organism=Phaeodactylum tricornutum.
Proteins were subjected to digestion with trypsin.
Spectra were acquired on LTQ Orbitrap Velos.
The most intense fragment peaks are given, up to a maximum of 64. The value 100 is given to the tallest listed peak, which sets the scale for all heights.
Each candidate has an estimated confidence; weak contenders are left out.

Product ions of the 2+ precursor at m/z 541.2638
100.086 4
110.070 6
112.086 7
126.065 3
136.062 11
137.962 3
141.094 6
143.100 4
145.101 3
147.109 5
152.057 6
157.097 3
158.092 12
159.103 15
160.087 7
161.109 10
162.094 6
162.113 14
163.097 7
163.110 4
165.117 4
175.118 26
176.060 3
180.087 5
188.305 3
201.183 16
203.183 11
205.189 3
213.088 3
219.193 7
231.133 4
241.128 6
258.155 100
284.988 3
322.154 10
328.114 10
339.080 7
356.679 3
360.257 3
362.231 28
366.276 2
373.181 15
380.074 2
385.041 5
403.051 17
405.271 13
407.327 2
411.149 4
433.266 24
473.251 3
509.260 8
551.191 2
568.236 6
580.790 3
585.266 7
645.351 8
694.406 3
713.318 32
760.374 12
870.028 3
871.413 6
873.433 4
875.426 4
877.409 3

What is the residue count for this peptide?
Residue count: 7.

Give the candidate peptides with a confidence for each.
[iTRAQ8plex]-GAPDDM[Oxidation]R 98%

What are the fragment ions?
112.086,R-NH3 immonium
158.092,y1-NH3
175.118,y1
258.155,y2-CH4SO
322.154,y2
328.114,int(PDD)
362.231,b1
373.181,y3-CH4SO
405.271,a2
433.266,b2
645.351,b4
760.374,b5

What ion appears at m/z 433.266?
m/z: 433.266 | Ion: b2 | Description: the first 2 residues (GA), charge 1+

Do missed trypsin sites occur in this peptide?
Count: 0.

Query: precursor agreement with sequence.
Expected m/z 541.2661; deviation -4.3 ppm.